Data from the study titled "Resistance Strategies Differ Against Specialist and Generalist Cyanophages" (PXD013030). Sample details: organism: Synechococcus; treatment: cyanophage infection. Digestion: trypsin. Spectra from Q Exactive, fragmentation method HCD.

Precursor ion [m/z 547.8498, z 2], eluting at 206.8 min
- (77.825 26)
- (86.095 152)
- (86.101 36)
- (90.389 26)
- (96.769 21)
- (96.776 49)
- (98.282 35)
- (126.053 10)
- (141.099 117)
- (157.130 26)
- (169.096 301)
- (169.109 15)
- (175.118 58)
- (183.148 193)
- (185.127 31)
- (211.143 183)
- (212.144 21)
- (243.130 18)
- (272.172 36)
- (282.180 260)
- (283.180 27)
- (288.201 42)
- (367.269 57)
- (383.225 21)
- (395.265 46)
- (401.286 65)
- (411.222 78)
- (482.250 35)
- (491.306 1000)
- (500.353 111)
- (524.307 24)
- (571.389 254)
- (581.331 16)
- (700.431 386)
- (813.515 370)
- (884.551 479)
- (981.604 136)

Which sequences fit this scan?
{"LPALEAVLLR": "near certain"}

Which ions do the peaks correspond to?
86.095 is L/I immonium | 169.096 is int(PA) | 175.118 is y1 | 183.148 is a2 | 185.127 is int(AL) | 211.143 is b2 | 243.130 is int(LE) | 282.180 is b3 | 288.201 is y2 | 367.269 is a4 | 395.265 is b4 | 401.286 is y3 | 411.222 is int(PALE) | 491.306 is y9^2 | 500.353 is y4 | 524.307 is b5 | 571.389 is y5 | 700.431 is y6 | 813.515 is y7 | 884.551 is y8 | 981.604 is y9

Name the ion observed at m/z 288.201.
The ion y2 gives the peak at m/z 288.201; it corresponds to the last 2 residues (LR), charge 1+.

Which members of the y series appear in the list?
y1, y2, y3, y4, y5, y6, y7, y8 and y9.

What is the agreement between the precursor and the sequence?
A theoretical m/z of 547.8502 puts the error at -0.8 ppm.